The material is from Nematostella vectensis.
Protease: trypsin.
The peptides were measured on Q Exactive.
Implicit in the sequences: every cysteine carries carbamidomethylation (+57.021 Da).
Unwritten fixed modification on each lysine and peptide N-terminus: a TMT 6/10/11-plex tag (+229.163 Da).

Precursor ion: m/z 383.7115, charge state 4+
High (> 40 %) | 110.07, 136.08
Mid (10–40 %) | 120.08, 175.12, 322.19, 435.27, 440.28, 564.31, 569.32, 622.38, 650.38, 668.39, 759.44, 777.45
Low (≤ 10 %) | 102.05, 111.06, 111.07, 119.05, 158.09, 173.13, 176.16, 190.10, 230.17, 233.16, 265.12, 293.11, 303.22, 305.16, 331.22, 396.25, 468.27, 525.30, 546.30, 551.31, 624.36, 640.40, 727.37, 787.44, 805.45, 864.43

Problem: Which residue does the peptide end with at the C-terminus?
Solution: Arginine, written R.

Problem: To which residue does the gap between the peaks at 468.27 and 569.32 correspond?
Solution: Subtraction gives 101.05, which matches the residue mass of threonine (T) (101.05).

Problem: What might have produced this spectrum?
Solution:
- THTVHYELFR, 0.99

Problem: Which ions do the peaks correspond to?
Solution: immonium H = 110.07; immonium Y = 136.08; a2 = 440.28; y3 = 435.27; y1 = 175.12; y4 = 564.31; a5 = 777.45; y2 = 322.19; b4 = 668.39; immonium F = 120.08; b3 = 569.32; b4-H2O = 650.38; b2 = 468.27; y5 = 727.37; b5 = 805.45; b3-H2O = 551.31; y4-H2O = 546.30; y2-NH3 = 305.16; y6 = 864.43; b1 = 331.22; immonium E = 102.05; y1-NH3 = 158.09; b5-H2O = 787.44; cleaved tag = 230.17; internal YE-CO = 265.12; a4 = 640.40; immonium H 13C = 111.07; internal YE = 293.11; a1 = 303.22

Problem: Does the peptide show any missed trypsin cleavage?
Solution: None were missed.

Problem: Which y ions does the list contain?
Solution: y1, y2, y3, y4, y5 and y6.

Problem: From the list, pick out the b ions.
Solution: b1, b2, b3, b4 and b5.